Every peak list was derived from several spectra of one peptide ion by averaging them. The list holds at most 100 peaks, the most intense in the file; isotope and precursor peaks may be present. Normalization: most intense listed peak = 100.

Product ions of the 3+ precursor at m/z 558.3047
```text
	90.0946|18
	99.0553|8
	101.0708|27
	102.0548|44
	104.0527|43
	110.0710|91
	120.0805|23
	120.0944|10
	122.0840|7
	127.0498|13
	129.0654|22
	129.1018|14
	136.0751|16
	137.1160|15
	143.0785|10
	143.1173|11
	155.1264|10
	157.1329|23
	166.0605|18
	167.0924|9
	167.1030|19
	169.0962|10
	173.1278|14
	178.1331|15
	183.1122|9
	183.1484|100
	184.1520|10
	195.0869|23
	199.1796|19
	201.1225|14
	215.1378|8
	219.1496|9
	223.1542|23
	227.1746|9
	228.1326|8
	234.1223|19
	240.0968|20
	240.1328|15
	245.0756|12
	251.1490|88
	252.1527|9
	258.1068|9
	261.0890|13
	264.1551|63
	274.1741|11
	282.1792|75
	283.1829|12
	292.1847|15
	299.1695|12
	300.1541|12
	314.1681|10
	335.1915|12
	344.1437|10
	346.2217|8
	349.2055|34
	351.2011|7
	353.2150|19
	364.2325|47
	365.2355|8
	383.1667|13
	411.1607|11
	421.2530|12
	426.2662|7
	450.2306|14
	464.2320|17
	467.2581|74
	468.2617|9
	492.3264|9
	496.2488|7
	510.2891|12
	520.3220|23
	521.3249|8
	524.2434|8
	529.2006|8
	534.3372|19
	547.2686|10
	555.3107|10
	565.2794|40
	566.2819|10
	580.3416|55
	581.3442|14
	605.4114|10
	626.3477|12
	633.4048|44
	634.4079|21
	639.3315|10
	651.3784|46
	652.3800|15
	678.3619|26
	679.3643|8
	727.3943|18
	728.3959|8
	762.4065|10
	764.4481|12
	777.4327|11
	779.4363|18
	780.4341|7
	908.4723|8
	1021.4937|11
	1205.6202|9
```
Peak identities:
102.0548,immonium E
110.0710,immonium H
127.0498,b2-H2O
137.1160,y1-H2O
155.1264,y1
240.1328,b3-H2O
274.1741,y2-H2O
292.1847,y2
349.2055,y3
464.2320,y4
510.2891,y14(3+)
547.2686,y5-H2O
565.2794,y5
566.2819,y5+i
678.3619,y6
679.3643,y6+i
777.4327,y7
1021.4937,y9
1205.6202,y11
Ranking:
#1 GSLPIALDEVITDGHK[Label:13C(6)15N(2)] [0.99]
Modified residues: a heavy SILAC label on K16
Elemental formula: C67[13C]6H121N17[15N]2O25
Calculated monoisotopic mass: 1671.8923 Da
Share of listed intensity explained: 21%
Bonds covered: 10 of 15
Order not shown by the fragments: G1-S2, L3-I5, A6-L7, D8-E9

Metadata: The sample is from Escherichia coli. Fragmentation mode: HCD.